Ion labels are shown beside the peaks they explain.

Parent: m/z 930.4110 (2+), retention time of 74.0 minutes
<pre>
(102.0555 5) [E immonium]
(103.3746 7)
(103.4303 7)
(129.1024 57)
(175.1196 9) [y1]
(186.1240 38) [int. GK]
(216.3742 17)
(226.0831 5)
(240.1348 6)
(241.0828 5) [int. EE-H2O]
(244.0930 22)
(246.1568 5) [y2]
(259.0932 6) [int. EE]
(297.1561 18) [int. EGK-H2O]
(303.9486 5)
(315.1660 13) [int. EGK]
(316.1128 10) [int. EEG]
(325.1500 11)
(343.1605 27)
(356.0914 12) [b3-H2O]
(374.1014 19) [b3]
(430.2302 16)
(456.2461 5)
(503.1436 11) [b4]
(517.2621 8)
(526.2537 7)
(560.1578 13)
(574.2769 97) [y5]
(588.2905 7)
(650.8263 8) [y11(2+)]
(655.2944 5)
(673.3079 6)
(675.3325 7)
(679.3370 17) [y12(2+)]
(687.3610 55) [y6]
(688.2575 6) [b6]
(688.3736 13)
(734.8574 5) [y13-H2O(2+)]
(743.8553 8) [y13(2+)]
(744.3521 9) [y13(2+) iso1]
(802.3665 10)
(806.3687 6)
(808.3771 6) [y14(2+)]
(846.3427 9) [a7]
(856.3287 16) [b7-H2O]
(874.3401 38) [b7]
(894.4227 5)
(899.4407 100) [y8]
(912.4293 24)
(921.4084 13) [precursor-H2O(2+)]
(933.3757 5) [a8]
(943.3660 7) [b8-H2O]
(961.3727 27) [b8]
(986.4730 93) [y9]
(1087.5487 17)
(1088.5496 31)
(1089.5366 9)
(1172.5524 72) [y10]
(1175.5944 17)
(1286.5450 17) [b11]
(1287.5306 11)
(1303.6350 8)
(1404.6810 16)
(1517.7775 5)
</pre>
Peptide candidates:
1) C[+39.9949]TEEGKWSPDIPAC[+57.0215]AR - fair
Observed mass: 1858.807 Da

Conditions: In terms of species, the sample is from Mus musculus. Experimental condition: genotype: wild type; health: healthy. Proteolysis was carried out with trypsin. Mass spectrometer: Q Exactive HF-X. Fragmentation method: HCD.